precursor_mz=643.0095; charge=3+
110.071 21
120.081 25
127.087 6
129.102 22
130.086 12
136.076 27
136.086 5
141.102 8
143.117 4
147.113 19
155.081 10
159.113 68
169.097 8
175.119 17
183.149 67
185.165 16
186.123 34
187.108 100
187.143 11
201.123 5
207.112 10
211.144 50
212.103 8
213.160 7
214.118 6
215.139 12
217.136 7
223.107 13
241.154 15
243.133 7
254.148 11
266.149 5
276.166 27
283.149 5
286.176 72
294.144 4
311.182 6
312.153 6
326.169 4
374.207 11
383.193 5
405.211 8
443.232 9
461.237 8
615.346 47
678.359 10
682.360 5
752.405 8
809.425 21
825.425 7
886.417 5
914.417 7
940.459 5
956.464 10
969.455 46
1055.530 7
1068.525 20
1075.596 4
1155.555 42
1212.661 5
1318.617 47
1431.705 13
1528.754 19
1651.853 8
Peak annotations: 110.071 -> H immonium, 136.076 -> Y immonium, 159.113 -> a(2), 169.097 -> b(2)-18, 175.119 -> y(1), 183.149 -> IP-28 internal, 185.165 -> VI-28 internal, 187.108 -> b(2), 211.144 -> IP internal, 213.160 -> VI internal, 215.139 -> IE-28 internal, 243.133 -> IE internal, 276.166 -> y(2), 286.176 -> b(3), 374.207 -> PLY internal, 405.211 -> y(3), 461.237 -> PLYS internal, 615.346 -> y(5), 752.405 -> y(6), 809.425 -> y(7), 969.455 -> y(8), 1068.525 -> y(9), 1155.555 -> y(10), 1318.617 -> y(11), 1431.705 -> y(12), 1528.754 -> y(13), 1651.853 -> b(15)
Peptide matches:
- SVVIPLYSVC(cam)GHPIETR	99%
Modified residues: carbamidomethylation on C10
Molecular formula: C86H139N23O25S
Calculated mass: 1926.0033 Da
Precursor mass error: +1.7 ppm
Matched intensity: 70%
Bonds covered: 14 of 16

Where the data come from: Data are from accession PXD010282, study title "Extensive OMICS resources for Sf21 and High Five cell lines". Species in the dataset: Spodoptera frugiperda and Trichoplusia ni. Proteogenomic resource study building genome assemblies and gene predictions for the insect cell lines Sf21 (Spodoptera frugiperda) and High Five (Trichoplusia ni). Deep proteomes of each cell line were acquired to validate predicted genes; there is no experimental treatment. Sample conditions: strain: Sf21; material: cells; extract: tryptic peptides, high pH reversed-phase prefractionated; method: MaxQuant Andromeda peak list, HCD FTMS. Enzyme: trypsin. Charge deconvolution was applied to those fragments whose charge was readable.